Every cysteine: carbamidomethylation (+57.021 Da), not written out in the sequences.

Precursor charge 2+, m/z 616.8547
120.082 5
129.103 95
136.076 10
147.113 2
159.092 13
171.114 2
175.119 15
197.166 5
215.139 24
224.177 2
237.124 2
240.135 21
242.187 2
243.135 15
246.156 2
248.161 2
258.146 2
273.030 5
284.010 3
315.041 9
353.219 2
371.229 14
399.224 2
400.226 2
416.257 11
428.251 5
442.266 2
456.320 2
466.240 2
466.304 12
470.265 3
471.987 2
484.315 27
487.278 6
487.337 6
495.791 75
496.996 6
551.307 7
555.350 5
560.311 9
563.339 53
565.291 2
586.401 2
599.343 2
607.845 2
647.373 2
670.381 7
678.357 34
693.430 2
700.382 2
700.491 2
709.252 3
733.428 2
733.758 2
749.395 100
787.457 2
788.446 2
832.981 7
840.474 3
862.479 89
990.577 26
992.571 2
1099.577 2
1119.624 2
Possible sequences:
1. Q[Deamidated]IKLADFGLAR (80%)
2. Q[Deamidated]LKIADFGLAR (15%)
Annotation (first sequence): 749.395 -> y7, 862.479 -> y8, 495.791 -> y9++, 678.357 -> y6, 484.315 -> b4, 990.577 -> y9, 215.139 -> a2, 243.135 -> b2, 175.119 -> y1, 371.229 -> b3, 466.304 -> b4-H2O, 416.257 -> y4, 670.381 -> b6, 487.278 -> y9-NH3++, 120.082 -> F immonium, 555.350 -> b5, 428.251 -> internal KLAD, 242.187 -> internal IK, 353.219 -> b3-H2O, 400.226 -> b7-H2O++, 456.320 -> a4, 246.156 -> y2, 607.845 -> parent-H2O++, 171.114 -> internal GL

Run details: This sample is of Homo sapiens origin. Fragmented using HCD.